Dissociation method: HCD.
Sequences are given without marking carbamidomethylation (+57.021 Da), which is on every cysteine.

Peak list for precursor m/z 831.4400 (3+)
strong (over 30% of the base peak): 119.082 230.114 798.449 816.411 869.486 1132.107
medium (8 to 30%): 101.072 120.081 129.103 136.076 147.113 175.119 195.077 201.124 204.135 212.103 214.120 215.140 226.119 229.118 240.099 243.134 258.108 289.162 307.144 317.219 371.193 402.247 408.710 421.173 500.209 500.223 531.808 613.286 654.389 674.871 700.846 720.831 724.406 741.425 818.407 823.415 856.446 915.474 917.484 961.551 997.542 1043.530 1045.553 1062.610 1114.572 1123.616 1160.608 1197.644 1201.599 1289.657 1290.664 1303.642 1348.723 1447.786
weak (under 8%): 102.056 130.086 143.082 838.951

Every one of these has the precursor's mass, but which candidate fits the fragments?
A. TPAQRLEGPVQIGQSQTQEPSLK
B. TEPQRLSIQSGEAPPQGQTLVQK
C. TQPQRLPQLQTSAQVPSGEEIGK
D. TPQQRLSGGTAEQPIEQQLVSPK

The answer is C.

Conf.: high
Annotated peaks:
816.41 → y8
1132.11 → y21(2+)
230.11 → b2
101.07 → imm. Q
724.41 → b6
147.11 → y1
1062.61 → b9
915.47 → y9
129.10 → y1-H2O
408.71 → y8(2+)
204.14 → y2
1114.57 → y11
212.10 → b2-H2O
1043.53 → y10
317.22 → y3
1201.60 → y12
531.81 → b9(2+)
613.29 → int(PSGEEI)
838.95 → b15(2+)
102.06 → imm. E
130.09 → y1-NH3